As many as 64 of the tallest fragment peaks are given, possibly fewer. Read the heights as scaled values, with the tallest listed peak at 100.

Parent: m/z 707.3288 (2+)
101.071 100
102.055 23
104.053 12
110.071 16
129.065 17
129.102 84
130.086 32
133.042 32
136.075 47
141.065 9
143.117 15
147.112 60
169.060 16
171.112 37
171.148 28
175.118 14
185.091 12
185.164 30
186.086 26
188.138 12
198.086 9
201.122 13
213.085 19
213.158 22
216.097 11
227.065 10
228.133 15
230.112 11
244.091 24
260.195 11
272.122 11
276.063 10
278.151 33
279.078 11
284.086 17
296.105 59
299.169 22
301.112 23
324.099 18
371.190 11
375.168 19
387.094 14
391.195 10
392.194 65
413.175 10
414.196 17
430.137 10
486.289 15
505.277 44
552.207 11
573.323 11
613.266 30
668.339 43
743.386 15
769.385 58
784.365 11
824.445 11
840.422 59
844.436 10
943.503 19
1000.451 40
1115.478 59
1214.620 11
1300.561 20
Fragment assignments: 101.071 -> imm Q | 104.053 -> imm M | 129.102 -> y1-H2O | 130.086 -> y1-NH3 | 133.042 -> imm C(cam) | 136.075 -> imm Y | 143.117 -> a2 | 147.112 -> y1 | 171.112 -> b2 | 186.086 -> internal-GQ | 216.097 -> internal-QD-CO | 228.133 -> internal-LN | 244.091 -> internal-QD | 276.063 -> internal-DC(+57.02) | 278.151 -> y2 | 299.169 -> b3 | 301.112 -> internal-GQD | 375.168 -> y3-NH3 | 391.195 -> internal-YLN | 392.194 -> y3 | 414.196 -> b4 | 505.277 -> y4 | 613.266 -> y10-H2O++ | 668.339 -> y5 | 769.385 -> y6 | 840.422 -> y7 | 1000.451 -> y8 | 1115.478 -> y9 | 1300.561 -> y11
Best match: LGQDC(+57.02)ATYLNMK
Match probability: 0.99
Other candidates: none found
PTMs: carbamidomethylation on C5
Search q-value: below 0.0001
Source protein: Si:ch211-210b2.2 (LOC115569421, A0A671TIB5)
Observed mass: 1412.643 Da

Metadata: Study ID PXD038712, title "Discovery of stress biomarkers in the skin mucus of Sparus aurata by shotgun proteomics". Taxonomy: Sparus aurata. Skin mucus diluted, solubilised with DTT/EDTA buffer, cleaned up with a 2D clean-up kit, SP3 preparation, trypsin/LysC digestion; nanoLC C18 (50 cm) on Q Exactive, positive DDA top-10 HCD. Sample conditions: material: skin mucus; treatment: hypoxia. Protein cleavage by trypsin. Source instrument: Q Exactive.